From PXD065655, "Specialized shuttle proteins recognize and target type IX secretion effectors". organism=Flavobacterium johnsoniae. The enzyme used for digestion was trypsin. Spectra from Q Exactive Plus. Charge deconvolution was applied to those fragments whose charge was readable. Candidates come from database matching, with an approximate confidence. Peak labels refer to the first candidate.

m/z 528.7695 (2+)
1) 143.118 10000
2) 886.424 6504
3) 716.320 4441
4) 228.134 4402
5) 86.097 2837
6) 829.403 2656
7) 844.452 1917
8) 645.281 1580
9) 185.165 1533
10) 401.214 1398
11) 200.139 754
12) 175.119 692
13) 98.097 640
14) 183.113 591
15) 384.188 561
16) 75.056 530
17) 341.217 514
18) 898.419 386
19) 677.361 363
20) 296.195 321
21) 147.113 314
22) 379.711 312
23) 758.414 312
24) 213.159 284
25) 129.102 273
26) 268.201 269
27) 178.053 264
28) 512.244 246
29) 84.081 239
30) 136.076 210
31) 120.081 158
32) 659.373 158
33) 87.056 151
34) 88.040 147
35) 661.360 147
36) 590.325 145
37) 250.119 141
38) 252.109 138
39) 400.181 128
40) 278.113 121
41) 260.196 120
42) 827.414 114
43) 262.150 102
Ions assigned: [(175.12, "y1 +R"), (401.21, "y3 +PE"), (645.28, "y5 +DE"), (716.32, "y6 +A"), (829.40, "y7 +I"), (886.42, "y8 +G"), (228.13, "b2 +(+57.02)-IG"), (341.22, "b3 +I"), (384.19, "y3-NH3"), (512.24, "y4-H2O"), (143.12, "a1"), (200.14, "a2"), (86.10, "imm(L/I)"), (88.04, "imm(D)")]
Candidate sequences:
1) (+57.02)-IGIADEPER | fairly high
Mods: carbamidomethylation on the N-terminus
Molecular formula: C44H73N13O17
Calculated mass: 1055.5247 Da
Precursor mass error: -0.3 ppm
Bond coverage: 6 of 8
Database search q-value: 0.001
Protein: Hypothetical lipoprotein (Fjoh_0248, A5FND4)
Protein's organism: Flavobacterium johnsoniae
Residues whose order the peaks leave open: D5-E6, P7-E8